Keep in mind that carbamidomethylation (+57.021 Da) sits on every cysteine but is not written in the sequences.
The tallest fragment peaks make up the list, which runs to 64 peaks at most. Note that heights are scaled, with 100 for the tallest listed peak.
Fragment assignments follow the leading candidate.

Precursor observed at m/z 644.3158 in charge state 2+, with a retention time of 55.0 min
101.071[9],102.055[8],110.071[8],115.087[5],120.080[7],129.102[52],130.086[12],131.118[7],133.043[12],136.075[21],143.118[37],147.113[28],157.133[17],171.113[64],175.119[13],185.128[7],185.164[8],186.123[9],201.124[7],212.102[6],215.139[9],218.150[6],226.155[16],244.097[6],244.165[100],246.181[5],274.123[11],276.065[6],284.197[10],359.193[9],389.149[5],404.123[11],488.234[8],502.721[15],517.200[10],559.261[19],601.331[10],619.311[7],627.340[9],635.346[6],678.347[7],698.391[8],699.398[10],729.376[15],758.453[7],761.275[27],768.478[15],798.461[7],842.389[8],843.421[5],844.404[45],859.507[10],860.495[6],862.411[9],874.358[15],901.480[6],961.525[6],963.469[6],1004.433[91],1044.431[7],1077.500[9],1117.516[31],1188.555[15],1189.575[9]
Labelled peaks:
  147.11 y1
  244.17 y2
  359.19 y3
  488.23 y4
  729.38 y6
  844.40 y7
  1004.43 y8
  502.72 y8^2
  1117.52 y9
  1188.56 y10
  171.11 b2
  284.20 b3
  129.10 y1-18
  130.09 y1-17
  226.16 y2-18
  143.12 a2
  157.13 internal-AI-28
  185.13 internal-AI
  274.12 internal-IC
  276.07 internal-CD
  389.15 internal-ICD
  404.12 internal-CDQ
  101.07 imm. Q
  102.06 imm. E
  133.04 imm. C(cam)
Ranking:
#1 VAICDQLEDPK 99%
Monoisotopic mass: 1286.6177 Da
Bond coverage: 9 of 10
Precursor neutral mass: 1286.617 Da

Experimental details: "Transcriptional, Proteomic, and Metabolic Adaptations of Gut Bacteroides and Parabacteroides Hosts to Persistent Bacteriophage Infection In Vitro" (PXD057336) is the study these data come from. The digestion used trypsin. Acquired on Orbitrap Exploris 480 with HCD.